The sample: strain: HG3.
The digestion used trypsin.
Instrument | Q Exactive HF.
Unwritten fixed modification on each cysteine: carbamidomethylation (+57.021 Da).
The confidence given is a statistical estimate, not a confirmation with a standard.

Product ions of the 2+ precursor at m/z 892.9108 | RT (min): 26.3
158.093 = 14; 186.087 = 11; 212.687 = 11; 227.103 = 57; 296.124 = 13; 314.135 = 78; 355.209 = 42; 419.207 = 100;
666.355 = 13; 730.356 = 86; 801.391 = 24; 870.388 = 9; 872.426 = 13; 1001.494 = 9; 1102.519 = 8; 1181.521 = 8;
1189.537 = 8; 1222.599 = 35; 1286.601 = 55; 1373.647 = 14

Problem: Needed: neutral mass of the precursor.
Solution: 1783.807 Da, found by subtracting 1.00728 from the m/z and multiplying the difference by 2.

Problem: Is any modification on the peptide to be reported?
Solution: Yes, list oxidation on M16.

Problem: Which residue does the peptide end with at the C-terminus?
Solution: Arginine, written R.

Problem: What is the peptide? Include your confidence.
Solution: NAPESPSTEAAPVDPM[Oxidation]R
Chance of being right: 0.99

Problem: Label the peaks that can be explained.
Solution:
| m/z | ion |
|---|---|
| 158.09 | a2 |
| 186.09 | b2 |
| 227.10 | internal PE |
| 296.12 | internal PES-H2O |
| 314.14 | internal PES |
| 355.21 | y3-CH4SO |
| 419.21 | y3 |
| 666.36 | y6-CH4SO |
| 730.36 | y6 |
| 801.39 | y7 |
| 872.43 | y8 |
| 1102.52 | y10 |
| 1222.60 | y12-CH4SO |
| 1286.60 | y12 |
| 1373.65 | y13 |

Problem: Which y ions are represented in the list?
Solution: y3, y6, y7, y8, y10, y12 and y13.

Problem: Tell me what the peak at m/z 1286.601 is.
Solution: That's y12 at m/z 1286.601, in other words the last 12 residues (PSTEAAPVDPMR), charge 1+.

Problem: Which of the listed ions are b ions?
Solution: b2.